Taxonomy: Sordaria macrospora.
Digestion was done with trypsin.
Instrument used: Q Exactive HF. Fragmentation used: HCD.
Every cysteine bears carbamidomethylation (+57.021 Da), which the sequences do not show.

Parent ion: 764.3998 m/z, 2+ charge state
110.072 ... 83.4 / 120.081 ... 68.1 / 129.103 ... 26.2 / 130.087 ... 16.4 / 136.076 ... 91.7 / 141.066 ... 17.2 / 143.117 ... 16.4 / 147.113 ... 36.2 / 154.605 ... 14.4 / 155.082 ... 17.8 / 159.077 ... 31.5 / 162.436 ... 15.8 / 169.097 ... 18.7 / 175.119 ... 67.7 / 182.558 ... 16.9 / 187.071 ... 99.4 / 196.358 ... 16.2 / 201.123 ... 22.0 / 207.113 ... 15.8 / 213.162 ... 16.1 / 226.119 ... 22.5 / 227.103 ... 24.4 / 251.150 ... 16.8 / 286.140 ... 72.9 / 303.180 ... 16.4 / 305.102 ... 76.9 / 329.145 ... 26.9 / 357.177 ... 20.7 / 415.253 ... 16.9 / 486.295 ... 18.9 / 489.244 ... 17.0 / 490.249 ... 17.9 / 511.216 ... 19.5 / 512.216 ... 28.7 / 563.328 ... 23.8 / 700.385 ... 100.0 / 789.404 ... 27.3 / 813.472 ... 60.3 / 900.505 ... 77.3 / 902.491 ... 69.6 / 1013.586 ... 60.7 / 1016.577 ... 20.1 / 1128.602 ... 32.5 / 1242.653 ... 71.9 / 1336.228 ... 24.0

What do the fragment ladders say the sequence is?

Since the precursor at m/z 764.3998 has charge 2+, its neutral mass is 1526.785 Da.

y-ion ladder, read starting at the C-terminus, from H2O plus a proton (19.018):
y1 175.119: +156.101 = R
y2 303.180: +128.061 = Q
y4 563.328: +260.148 = a gap that could be F + L/I
y5 700.385: +137.057 = H
y6 813.472: +113.087 = L/I
y7 900.505: +87.033 = S
y8 1013.586: +113.081 = L/I
y9 1128.602: +115.016 = D
y10 1242.653: +114.051 = N
Whole peptide (MH+) minus the last y ion: 285.14 = a gap that could be E + R, or V + W

b series (read from the N-terminus; start 1.007, a proton):
b(n) 187.071: +186.064 = a gap that could be W, or A + D, or E + G
b(n) 286.140: +99.069 = V

Combined: <gap 186.064>VNDLSLH<gap 260.148>QR. These steps give only the mass of each gap. L is written for L/I.

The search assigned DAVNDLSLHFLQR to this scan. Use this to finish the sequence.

- DA: calculated 186.064, observed 186.064
- FL: calculated 260.152, observed 260.148
The peptide's calculated mass is 1526.784 Da.

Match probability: 99%
Peaks accounted for:
ion	m/z
y1	175.119
y2	303.180
y4	563.328
y5	700.385
y6	813.472
y7	900.505
y8	1013.586
y9	1128.602
y10	1242.653
b2	187.071
b3	286.140
a2	159.077
int. LS	201.123
int. LH	251.150
int. VND	329.145
imm. H	110.072
imm. F	120.081